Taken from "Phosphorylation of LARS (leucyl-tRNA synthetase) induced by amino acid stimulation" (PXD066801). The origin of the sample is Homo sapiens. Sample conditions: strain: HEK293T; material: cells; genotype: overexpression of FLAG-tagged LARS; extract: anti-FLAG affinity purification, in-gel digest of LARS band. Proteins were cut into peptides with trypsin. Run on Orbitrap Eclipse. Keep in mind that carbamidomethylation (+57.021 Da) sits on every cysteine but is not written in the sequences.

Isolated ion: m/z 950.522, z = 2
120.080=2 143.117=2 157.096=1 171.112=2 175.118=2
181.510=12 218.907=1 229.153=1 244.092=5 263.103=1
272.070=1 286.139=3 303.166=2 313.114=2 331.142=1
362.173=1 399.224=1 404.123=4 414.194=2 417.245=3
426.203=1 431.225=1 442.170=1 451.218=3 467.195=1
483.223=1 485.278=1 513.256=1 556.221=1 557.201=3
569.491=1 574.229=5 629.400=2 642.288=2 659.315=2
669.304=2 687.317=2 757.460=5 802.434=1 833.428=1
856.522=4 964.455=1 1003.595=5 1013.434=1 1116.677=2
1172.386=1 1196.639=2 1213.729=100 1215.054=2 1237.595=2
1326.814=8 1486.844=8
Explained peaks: 175.118 [y1 +R], 417.245 [y3 +LE], 629.400 [y5 +LV], 757.460 [y6 +Q], 856.522 [y7 +V], 1003.595 [y8 +F], 1116.677 [y9 +L], 1213.729 [y10 +P], 1326.814 [y11 +I], 1486.844 [y12 +C], 171.112 [b2 +GI], 286.139 [b3 +D], 414.194 [b4 +Q], 574.229 [b5 +C], 687.317 [b6 +I], 556.221 [b5-H2O], 557.201 [b5-NH3], 669.304 [b6-H2O], 143.117 [a2], 659.315 [a6], 244.092 [int DQ], 404.123 [int DQC], 120.080 [imm. F]
Sequences that fit:
1. GIDQCIPLFVQLVLER | confident, 99%
Matched intensity: 77%
Bonds covered: 12 of 15
From protein: Importin-8 (IPO8, O15397)
Species: Homo sapiens
Observed mass: 1899.029 Da
Stretches of unproven order: G1-I2, L12-V13, L14-E15